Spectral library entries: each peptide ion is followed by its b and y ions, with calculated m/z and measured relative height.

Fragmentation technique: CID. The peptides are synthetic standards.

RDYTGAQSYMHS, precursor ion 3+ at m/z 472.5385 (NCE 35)
624.245 Th / 1.000 "y5"
440.201 Th / 0.913 "b8++"
440.685 Th / 0.913 "y8++"
332.656 Th / 0.899 "b6++"
396.685 Th / 0.859 "b7++"
537.213 Th / 0.771 "y4"
664.305 Th / 0.658 "b6"
593.268 Th / 0.624 "b5"
376.655 Th / 0.567 "y6++"
374.149 Th / 0.420 "y3"
521.733 Th / 0.260 "b9++"
312.626 Th / 0.235 "y5++"
435.199 Th / 0.233 "b3"
752.303 Th / 0.220 "y6"
536.246 Th / 0.144 "b4"
412.174 Th / 0.143 "y7++"
587.253 Th / 0.141 "b10++"
655.783 Th / 0.137 "b11++"
792.363 Th / 0.091 "b7"
243.109 Th / 0.087 "y2"
630.253 Th / 0.059 "y11++"
269.110 Th / 0.053 "y4++"
272.135 Th / 0.049 "b2"
297.138 Th / 0.026 "b5++"
879.396 Th / 0.016 "b8"
218.103 Th / 0.014 "b3++"
880.362 Th / 0.011 "y8"
823.340 Th / 0.004 "y7"

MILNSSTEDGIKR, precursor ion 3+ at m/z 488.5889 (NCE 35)
610.318 Th / 1.000 "y11++"
666.859 Th / 0.171 "y12++"
245.132 Th / 0.091 "b2"
553.775 Th / 0.091 "y10++"
472.259 Th / 0.057 "b4"
453.238 Th / 0.038 "y8++"
473.319 Th / 0.030 "y4"
645.324 Th / 0.024 "b12++"
358.216 Th / 0.020 "b3"
496.754 Th / 0.020 "y9++"
175.119 Th / 0.019 "y1"
359.198 Th / 0.016 "y6++"
416.298 Th / 0.013 "y3"
588.346 Th / 0.011 "y5"
409.722 Th / 0.010 "y7++"
646.323 Th / 0.010 "b6"
294.677 Th / 0.009 "y5++"
559.291 Th / 0.008 "b5"
237.163 Th / 0.007 "y4++"
747.371 Th / 0.006 "b7"
717.389 Th / 0.006 "y6"
303.214 Th / 0.005 "y2"
818.437 Th / 0.003 "y7"
876.413 Th / 0.002 "b8"
992.501 Th / 0.002 "y9"
905.469 Th / 0.001 "y8"
991.440 Th / 0.001 "b9"
152.111 Th / 0.001 "y2++"

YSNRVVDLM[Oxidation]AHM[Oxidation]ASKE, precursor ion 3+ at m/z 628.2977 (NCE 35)
834.410 Th / 1.000 "b7"
868.416 Th / 0.734 "b15++"
804.369 Th / 0.725 "b14++"
525.241 Th / 0.505 "y9++"
760.853 Th / 0.320 "b13++"
725.334 Th / 0.277 "b12++"
789.356 Th / 0.213 "y7"
860.411 Th / 0.199 "y15++"
719.383 Th / 0.172 "b6"
718.319 Th / 0.164 "y6"
583.287 Th / 0.154 "b10++"
947.495 Th / 0.127 "b8"
581.260 Th / 0.122 "y5"
651.817 Th / 0.096 "b11++"
1165.567 Th / 0.090 "b10"
521.247 Th / 0.083 "b4"
434.225 Th / 0.081 "y4"
816.895 Th / 0.075 "y14++"
547.769 Th / 0.062 "b9++"
363.187 Th / 0.062 "y3"
276.155 Th / 0.056 "y2"
417.709 Th / 0.054 "b7++"
359.663 Th / 0.049 "y6++"
395.182 Th / 0.043 "y7++"
1094.530 Th / 0.042 "b9"
474.251 Th / 0.040 "b8++"
759.874 Th / 0.039 "y13++"
360.195 Th / 0.030 "b6++"
681.823 Th / 0.030 "y12++"
936.391 Th / 0.027 "y8"
261.127 Th / 0.017 "b4++"
1164.502 Th / 0.014 "y10"
251.103 Th / 0.014 "b2"
1302.626 Th / 0.012 "b11"
365.146 Th / 0.009 "b3"
1049.475 Th / 0.007 "y9"
632.289 Th / 0.005 "y11++"
291.134 Th / 0.001 "y5++"
182.097 Th / 0.001 "y3++"

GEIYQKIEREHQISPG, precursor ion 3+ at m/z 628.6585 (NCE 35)
856.442 Th / 1.000 "b14++"
812.926 Th / 0.371 "b13++"
756.384 Th / 0.075 "b12++"
792.910 Th / 0.054 "y13++"
849.452 Th / 0.046 "y14++"
692.354 Th / 0.043 "b11++"
260.124 Th / 0.038 "y3"
591.277 Th / 0.007 "b5"
559.304 Th / 0.007 "b9++"
711.378 Th / 0.006 "y12++"
583.302 Th / 0.005 "y10++"
300.155 Th / 0.005 "b3"
647.349 Th / 0.005 "y11++"
501.267 Th / 0.004 "y5"
526.760 Th / 0.004 "y9++"
961.499 Th / 0.003 "b8"
462.238 Th / 0.003 "y8++"
463.219 Th / 0.002 "b4"
638.326 Th / 0.002 "y6"
767.368 Th / 0.002 "y7"
1246.643 Th / 0.002 "b10"
1383.702 Th / 0.001 "b11"
187.071 Th / 0.001 "b2"
913.973 Th / 0.001 "y15++"
1052.512 Th / 0.001 "y9"
832.456 Th / 0.001 "b7"
1117.600 Th / 0.001 "b9"
481.253 Th / 0.001 "b8++"
384.188 Th / 0.001 "y7++"
923.469 Th / 0.001 "y8"
1165.596 Th / 0.001 "y10"
373.208 Th / 0.001 "y4"
360.190 Th / 0.001 "b6++"
319.666 Th / 0.001 "y6++"

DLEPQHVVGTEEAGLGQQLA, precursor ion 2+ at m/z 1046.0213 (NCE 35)
1001.497 Th / 1.000 "b19++"
918.468 Th / 0.657 "b8"
867.444 Th / 0.592 "y17++"
944.955 Th / 0.419 "b18++"
1173.575 Th / 0.379 "y12"
1405.659 Th / 0.336 "b13"
1575.765 Th / 0.333 "b15"
1334.622 Th / 0.201 "b12"
686.383 Th / 0.178 "y7"
757.420 Th / 0.158 "y8"
1205.580 Th / 0.154 "b11"
1015.505 Th / 0.137 "y10"
819.400 Th / 0.124 "b7"
931.966 Th / 0.105 "y18++"
886.463 Th / 0.100 "y9"
1076.537 Th / 0.096 "b10"
1760.845 Th / 0.095 "b17"
975.489 Th / 0.084 "b9"
988.508 Th / 0.083 "y19++"
1272.643 Th / 0.081 "y13"
1462.681 Th / 0.073 "b14"
516.278 Th / 0.073 "y5"
880.926 Th / 0.068 "b17++"
1632.786 Th / 0.060 "b16"
1116.553 Th / 0.040 "y11"
629.362 Th / 0.035 "y6"
788.386 Th / 0.035 "b15++"
720.331 Th / 0.025 "b6"
731.844 Th / 0.022 "b14++"
331.198 Th / 0.019 "y3"
816.897 Th / 0.015 "b16++"
459.256 Th / 0.013 "y4"
1508.770 Th / 0.013 "y15"
1733.882 Th / 0.011 "y17"
1371.711 Th / 0.010 "y14"
583.272 Th / 0.008 "b5"
703.333 Th / 0.008 "b13++"
358.161 Th / 0.005 "b3"
754.889 Th / 0.003 "y15++"
603.293 Th / 0.002 "b11++"
1636.829 Th / 0.002 "y16"
1862.924 Th / 0.001 "y18"
455.214 Th / 0.001 "b4"
1888.904 Th / 0.001 "b18"

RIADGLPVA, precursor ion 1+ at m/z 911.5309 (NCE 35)
456.257 Th / 1.000 "b4"
456.282 Th / 1.000 "y5"
822.483 Th / 0.082 "b8"
626.362 Th / 0.074 "b6"
341.230 Th / 0.047 "b3"
513.278 Th / 0.037 "b5"
286.176 Th / 0.009 "y3"
723.415 Th / 0.009 "b7"
270.192 Th / 0.006 "b2"
755.430 Th / 0.003 "y8"
399.260 Th / 0.002 "y4"
642.346 Th / 0.001 "y7"
571.309 Th / 0.001 "y6"